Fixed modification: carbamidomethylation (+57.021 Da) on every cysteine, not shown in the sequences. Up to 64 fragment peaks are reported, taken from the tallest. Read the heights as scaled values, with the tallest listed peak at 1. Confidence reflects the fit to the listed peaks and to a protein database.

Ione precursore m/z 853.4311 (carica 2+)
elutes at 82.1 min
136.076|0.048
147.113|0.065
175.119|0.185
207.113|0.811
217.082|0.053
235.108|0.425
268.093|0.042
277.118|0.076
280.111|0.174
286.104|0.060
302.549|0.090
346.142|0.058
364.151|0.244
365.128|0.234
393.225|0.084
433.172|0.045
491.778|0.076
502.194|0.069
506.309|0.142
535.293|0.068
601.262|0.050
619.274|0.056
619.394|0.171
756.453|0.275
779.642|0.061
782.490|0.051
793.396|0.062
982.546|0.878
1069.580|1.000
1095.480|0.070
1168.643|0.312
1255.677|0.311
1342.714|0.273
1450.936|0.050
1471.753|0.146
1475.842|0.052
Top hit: SFESSVSPEHLLFAR, 0.99
Chemical formula: C77H116N20O24
Precursor mass error: +0.3 ppm
Matched intensity: 83%
Cleavages seen: 11 of 14
From protein: 5'-nucleotidase surE (KK1_016297, A0A151T408)
Protein's organism: Cajanus cajan
Measured neutral mass: 1704.848 Da
Order not shown by the fragments: S1-F2, P8-E9, F13-A14
Fragment annotation:
136.076|0.048 <unassigned>
147.113|0.065 <unassigned>
175.119|0.185 <y1+>
207.113|0.811 <a2+>
217.082|0.053 <internal-ES>
235.108|0.425 <b2+>
268.093|0.042 <unassigned>
277.118|0.076 <internal-FE>
280.111|0.174 <unassigned>
286.104|0.060 <unassigned>
302.549|0.090 <unassigned>
346.142|0.058 <b3-H2O+>
364.151|0.244 <b3+>
365.128|0.234 <unassigned>
393.225|0.084 <y3+>
433.172|0.045 <b4-H2O+>
491.778|0.076 <y8++>
502.194|0.069 <unassigned>
506.309|0.142 <y4+>
535.293|0.068 <y9++>
601.262|0.050 <unassigned>
619.274|0.056 <b6-H2O+>
619.394|0.171 <y5+>
756.453|0.275 <y6+>
779.642|0.061 <unassigned>
782.490|0.051 <unassigned>
793.396|0.062 <unassigned>
982.546|0.878 <y8+>
1069.580|1.000 <y9+>
1095.480|0.070 <unassigned>
1168.643|0.312 <y10+>
1255.677|0.311 <y11+>
1342.714|0.273 <y12+>
1450.936|0.050 <unassigned>
1471.753|0.146 <y13+>
1475.842|0.052 <unassigned>

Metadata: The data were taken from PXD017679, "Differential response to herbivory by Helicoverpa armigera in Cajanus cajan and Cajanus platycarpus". Sample origin: Cajanus cajan. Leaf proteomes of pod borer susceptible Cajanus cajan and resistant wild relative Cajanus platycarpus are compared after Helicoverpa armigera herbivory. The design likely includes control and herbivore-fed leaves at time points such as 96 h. Conditions of this sample: material: leaf. The digest was prepared with trypsin. MS/MS acquired on Q Exactive HF.